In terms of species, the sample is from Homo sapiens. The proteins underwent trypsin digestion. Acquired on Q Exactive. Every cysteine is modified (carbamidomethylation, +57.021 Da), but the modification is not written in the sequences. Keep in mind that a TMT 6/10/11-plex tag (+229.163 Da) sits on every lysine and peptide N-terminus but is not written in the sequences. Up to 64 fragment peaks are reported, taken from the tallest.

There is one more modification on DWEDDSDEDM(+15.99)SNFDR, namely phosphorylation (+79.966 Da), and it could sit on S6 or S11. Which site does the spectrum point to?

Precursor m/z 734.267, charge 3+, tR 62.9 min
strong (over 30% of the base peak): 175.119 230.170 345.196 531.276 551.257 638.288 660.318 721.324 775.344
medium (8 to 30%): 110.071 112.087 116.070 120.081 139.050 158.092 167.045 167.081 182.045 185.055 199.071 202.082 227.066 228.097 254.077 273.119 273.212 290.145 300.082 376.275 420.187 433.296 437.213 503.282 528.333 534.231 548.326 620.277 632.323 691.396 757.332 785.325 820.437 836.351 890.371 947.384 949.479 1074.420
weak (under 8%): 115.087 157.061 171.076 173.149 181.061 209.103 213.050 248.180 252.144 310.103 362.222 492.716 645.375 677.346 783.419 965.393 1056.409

The location is S6: DWEDDS(+79.97)DEDM(+15.99)SNFDR. The ion evidence from y5 at 638.288 and y6 at 785.325 matches a modified S6 and not a modification on S11.

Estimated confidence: very strong
Interpreted peaks: {"175.119": "y1", "290.145": "y2", "437.213": "y3", "551.257": "y4", "638.288": "y5", "785.325": "y6", "345.196": "b1", "531.276": "b2", "660.318": "b3", "775.344": "b4", "890.371": "b5", "158.092": "y1-17", "273.119": "y2-17", "420.187": "y3-17", "534.231": "y4-17", "620.277": "y5-18", "721.324": "y6-64", "836.351": "y7-64", "965.393": "y8-64", "757.332": "b4-18", "1074.420": "b7-98", "503.282": "a2", "632.323": "a3", "202.082": "int. SN", "112.087": "imm. R-17", "120.081": "imm. F", "230.170": "tag ion"}